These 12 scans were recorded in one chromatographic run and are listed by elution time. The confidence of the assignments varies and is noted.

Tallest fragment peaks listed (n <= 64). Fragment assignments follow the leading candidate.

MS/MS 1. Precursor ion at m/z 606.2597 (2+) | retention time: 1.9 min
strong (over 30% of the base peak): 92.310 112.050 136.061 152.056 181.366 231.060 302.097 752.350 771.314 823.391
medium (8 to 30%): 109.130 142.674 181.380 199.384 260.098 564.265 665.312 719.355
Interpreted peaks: 564.265 is y5; 665.312 is y6 +T; 752.350 is y7 +S; 823.391 is y8 +A; 231.060 is b2 +DD; 302.097 is b3 +A
Call: DDASASTSQSSR
Probability: 99%
PTMs: none | Bond coverage: 6 of 11 | Taxon: Mus musculus | Specificity: one end was not made by the enzyme | Residues the ladder does not order: S8-R12

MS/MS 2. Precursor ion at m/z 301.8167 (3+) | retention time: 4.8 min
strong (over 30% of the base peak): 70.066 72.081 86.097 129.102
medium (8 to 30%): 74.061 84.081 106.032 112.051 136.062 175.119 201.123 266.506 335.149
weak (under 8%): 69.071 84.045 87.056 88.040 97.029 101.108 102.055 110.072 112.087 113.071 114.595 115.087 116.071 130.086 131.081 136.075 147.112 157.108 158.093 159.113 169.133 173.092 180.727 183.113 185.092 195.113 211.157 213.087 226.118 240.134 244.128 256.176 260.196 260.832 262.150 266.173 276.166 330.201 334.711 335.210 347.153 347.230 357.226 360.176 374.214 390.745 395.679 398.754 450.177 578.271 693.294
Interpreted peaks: 175.119 is y1 +R; 335.149 is y2 +C[Carbamidomethyl]; 450.177 is y3 +D; 578.271 is y4 +K; 693.294 is y5 +D; 347.153 is y5++; 395.679 is y6++ +P; 157.108 is y1-H2O; 158.093 is y1-NH3; 185.092 is int PD-CO; 213.087 is int PD; 244.128 is int DK; 70.066 is P immonium; 84.081 is K-NH3 immonium; 86.097 is L/I immonium; 88.040 is D immonium; 101.108 is K immonium; 112.087 is R-NH3 immonium
Call: LPDKDC[Carbamidomethyl]R
Probability: 95%
PTMs: carbamidomethylation on C6 | Bond coverage: 6 of 6 | Taxon: Mus musculus | Specificity: one end was not made by the enzyme | Residues the ladder does not order: none

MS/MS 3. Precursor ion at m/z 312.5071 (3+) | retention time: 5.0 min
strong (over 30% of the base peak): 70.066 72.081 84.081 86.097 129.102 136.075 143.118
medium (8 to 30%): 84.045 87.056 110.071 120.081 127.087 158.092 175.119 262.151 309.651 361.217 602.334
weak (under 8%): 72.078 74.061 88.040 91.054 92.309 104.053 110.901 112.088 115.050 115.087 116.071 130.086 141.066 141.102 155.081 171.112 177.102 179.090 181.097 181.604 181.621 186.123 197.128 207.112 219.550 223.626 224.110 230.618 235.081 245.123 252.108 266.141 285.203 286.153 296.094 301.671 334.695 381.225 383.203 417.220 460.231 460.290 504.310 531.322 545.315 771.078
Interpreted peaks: 175.119 is y1 +R; 417.220 is y3 +NQ; 545.315 is y4 +K; 602.334 is y5 +G; 301.671 is y5++; 383.203 is y6++ +Y; 171.112 is b2 +GL; 158.092 is y1-NH3; 286.153 is y2-NH3; 143.118 is a2; 84.045 is Q-NH3 immonium; 84.081 is K-NH3 immonium; 86.097 is L/I immonium; 87.056 is N immonium; 112.088 is R-NH3 immonium; 136.075 is Y immonium
Call: GLYGKNQR
Probability: 80%
Alternatives: something else 20%

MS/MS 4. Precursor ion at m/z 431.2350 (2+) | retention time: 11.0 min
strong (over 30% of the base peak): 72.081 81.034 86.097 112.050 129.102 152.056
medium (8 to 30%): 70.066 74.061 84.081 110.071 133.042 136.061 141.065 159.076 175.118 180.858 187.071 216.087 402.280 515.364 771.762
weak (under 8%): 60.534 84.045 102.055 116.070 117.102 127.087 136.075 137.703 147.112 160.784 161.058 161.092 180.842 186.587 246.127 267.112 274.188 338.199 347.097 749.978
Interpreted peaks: 175.118 is y1 +R; 274.188 is y2 +V; 402.280 is y3 +K; 515.364 is y4 +L; 338.199 is y5++ +C[Carbamidomethyl]; 187.071 is b2 +GE; 347.097 is b3 +C[Carbamidomethyl]; 159.076 is a2; 72.081 is V immonium; 84.045 is E-H2O immonium; 84.081 is K-NH3 immonium; 86.097 is L/I immonium; 102.055 is E immonium; 133.042 is C(cam) immonium
Call: GEC[Carbamidomethyl]LKVR
Probability: 75%
Alternatives: something else 25%

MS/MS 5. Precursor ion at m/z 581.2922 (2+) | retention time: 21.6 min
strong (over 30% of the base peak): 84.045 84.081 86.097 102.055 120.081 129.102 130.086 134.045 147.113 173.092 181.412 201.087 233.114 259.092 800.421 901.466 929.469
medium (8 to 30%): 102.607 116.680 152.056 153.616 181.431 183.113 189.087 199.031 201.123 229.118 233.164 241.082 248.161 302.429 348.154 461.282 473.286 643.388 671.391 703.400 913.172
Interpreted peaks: 134.045 is y1 +D; 233.114 is y2 +V; 189.087 is b2 +TS; 671.391 is b7; 800.421 is b8 +E; 929.469 is b9 +E; 643.388 is a7; 84.045 is E-H2O immonium; 102.055 is E immonium
Call: TSGRVAVEEVD
Probability: 99%
PTMs: none | Bond coverage: 5 of 10 | Taxon: Mus musculus | Specificity: one end was not made by the enzyme | Residues the ladder does not order: T1-S2, G3-V7

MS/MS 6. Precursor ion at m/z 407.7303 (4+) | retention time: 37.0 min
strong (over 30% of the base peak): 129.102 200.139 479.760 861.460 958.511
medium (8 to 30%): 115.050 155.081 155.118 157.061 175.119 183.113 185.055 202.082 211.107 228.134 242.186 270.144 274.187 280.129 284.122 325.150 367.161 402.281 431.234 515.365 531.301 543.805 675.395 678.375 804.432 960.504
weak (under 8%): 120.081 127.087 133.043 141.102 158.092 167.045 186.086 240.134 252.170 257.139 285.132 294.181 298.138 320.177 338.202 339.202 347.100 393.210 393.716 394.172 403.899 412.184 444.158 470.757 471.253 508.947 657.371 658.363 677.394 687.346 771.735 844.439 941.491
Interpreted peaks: 175.119 is y1 +R; 274.187 is y2 +V; 402.281 is y3 +K; 515.365 is y4 +L; 675.395 is y5 +C[Carbamidomethyl]; 338.202 is y5++; 804.432 is y6 +E; 861.460 is y7 +G; 431.234 is y7++; 958.511 is y8 +P; 479.760 is y8++; 320.177 is y8+++; 543.805 is y9++ +K; 657.371 is y11++ +NL; 202.082 is b2 +SN; 158.092 is y1-NH3; 658.363 is y5-NH3; 393.716 is y6-H2O++; 844.439 is y7-NH3; 941.491 is y8-NH3; 470.757 is y8-H2O++; 185.055 is b2-NH3; 298.138 is b3-NH3; 412.184 is b4-NH3; 127.087 is int PG-CO; 155.081 is int PG; 200.139 is int NL-CO; 228.134 is int NL; 242.186 is int LK; 284.122 is int PGE; 347.100 is int GEC[Carbamidomethyl]; 133.043 is C(cam) immonium
Call: SNLNLKPGEC[Carbamidomethyl]LKVR
Probability: 99%
PTMs: carbamidomethylation on C10 | Bond coverage: 11 of 13 | Taxon: Mus musculus | Specificity: one end was not made by the enzyme | Residues the ladder does not order: S1-N2, N4-L5

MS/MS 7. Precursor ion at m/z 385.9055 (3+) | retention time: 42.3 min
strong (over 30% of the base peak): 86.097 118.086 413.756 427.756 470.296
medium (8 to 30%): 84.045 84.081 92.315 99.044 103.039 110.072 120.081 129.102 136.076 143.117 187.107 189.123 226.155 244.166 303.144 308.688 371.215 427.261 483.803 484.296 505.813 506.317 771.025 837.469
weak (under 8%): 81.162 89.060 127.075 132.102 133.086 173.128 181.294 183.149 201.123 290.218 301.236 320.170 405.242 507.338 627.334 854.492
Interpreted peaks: 118.086 is y1 +V; 189.123 is y2 +A; 320.170 is b2 +YR; 371.215 is b6++; 854.492 is b7 +I; 427.756 is b7++; 484.296 is b8++ +I; 303.144 is b2-NH3; 627.334 is b5-NH3; 837.469 is b7-NH3; 86.097 is L/I immonium; 136.076 is Y immonium
Call: YRPRAPIIAV
Probability: 99%
PTMs: none | Bond coverage: 5 of 9 | Taxon: Mus musculus | Specificity: one end was not made by the enzyme | Residues the ladder does not order: Y1-R2, P3-P6

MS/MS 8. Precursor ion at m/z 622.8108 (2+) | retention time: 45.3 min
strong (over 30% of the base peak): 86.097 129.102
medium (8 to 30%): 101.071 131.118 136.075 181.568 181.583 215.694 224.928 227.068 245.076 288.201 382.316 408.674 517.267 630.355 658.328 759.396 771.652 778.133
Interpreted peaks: 288.201 is y2 +RL; 517.267 is y4 +ND; 630.355 is y5 +L; 759.396 is y6 +E; 245.076 is b2 +ED; 227.068 is b2-H2O; 86.097 is L/I immonium; 101.071 is Q immonium
Call: EDLQELNDRL
Probability: 99%
PTMs: none | Bond coverage: 5 of 9 | Taxon: Mus musculus | Specificity: one end was not made by the enzyme | Residues the ladder does not order: E1-D2, L3-Q4, N7-D8, R9-L10

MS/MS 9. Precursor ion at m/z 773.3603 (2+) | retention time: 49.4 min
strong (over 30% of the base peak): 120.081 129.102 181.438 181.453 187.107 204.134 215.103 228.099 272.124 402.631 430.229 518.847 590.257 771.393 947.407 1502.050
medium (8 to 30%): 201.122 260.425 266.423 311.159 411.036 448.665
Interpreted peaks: 204.134 is y2 +GK; 430.229 is y4 +PE; 590.257 is y5 +C[Carbamidomethyl]; 947.407 is y8 +DIE; 215.103 is b2 +VD; 129.102 is y1-H2O; 187.107 is a2; 272.124 is int DVG
Call: VDVGDIDIEC[Carbamidomethyl]PEGK
Probability: 90%
PTMs: carbamidomethylation on C10 | Bond coverage: 5 of 13 | Taxon: Mus musculus | Specificity: one end was not made by the enzyme | Residues the ladder does not order: V1-D2, V3-I6, D7-E9, P11-E12, G13-K14

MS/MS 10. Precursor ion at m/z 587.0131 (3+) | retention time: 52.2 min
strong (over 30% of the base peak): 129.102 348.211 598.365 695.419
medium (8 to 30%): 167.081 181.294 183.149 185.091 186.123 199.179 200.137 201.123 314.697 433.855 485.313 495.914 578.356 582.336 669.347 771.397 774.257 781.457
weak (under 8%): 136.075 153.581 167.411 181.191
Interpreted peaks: no assignments
Call: unidentified

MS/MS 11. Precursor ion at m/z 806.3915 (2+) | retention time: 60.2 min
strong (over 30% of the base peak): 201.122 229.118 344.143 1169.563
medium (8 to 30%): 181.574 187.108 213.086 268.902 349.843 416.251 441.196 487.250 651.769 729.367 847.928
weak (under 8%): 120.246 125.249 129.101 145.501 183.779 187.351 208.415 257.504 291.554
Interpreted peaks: 487.250 is y5; 729.367 is y7 +IE; 1169.563 is y11; 229.118 is b2 +DI; 344.143 is b3 +D; 129.101 is y1-H2O; 187.108 is y2-NH3; 201.122 is a2; 213.086 is int PD; 441.196 is int PDLD
Call: DIDVPDLDIEGPEGK
Probability: 90%
PTMs: none | Bond coverage: 5 of 14 | Taxon: Mus musculus | Specificity: one end was not made by the enzyme | Residues the ladder does not order: D1-I2, P5-D8, I9-E10, G11-K15

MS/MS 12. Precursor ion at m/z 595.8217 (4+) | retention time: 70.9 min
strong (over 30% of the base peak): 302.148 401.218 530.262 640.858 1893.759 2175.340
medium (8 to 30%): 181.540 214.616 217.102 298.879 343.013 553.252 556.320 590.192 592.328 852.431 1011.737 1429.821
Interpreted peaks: 592.328 is y11++; 640.858 is y12++ +P; 302.148 is b2 +[Carbamidomethyl]-PF; 401.218 is b3 +V; 530.262 is b4 +E
Call: [Carbamidomethyl]-PFVELETNLPASRIPAGLENR
Probability: 40%
Alternatives: something else 60%

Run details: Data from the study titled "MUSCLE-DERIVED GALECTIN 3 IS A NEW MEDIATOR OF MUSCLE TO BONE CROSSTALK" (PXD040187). Sample: Mus musculus. The study asks whether galectin-3 released by differentiating or mechanically strained muscle cells acts as a myokine that impairs osteoblast differentiation. Proteomics covered secretomes of differentiating C2C12 myoblasts and lysates of MC-3T3 osteoblast progenitors differentiated for 0 or 3 days with or without recombinant galectin-3. Cell proteins acetone-precipitated, dissolved in urea, trypsin-digested, reduced with DTT, alkylated with IAA, C18 cleanup; C18 Hypersil Gold 90 min gradient; Q Exactive DDA top7, CID with ion-trap fragment spectra; spectral counting. The proteins had been digested by trypsin. Instrument: Q Exactive.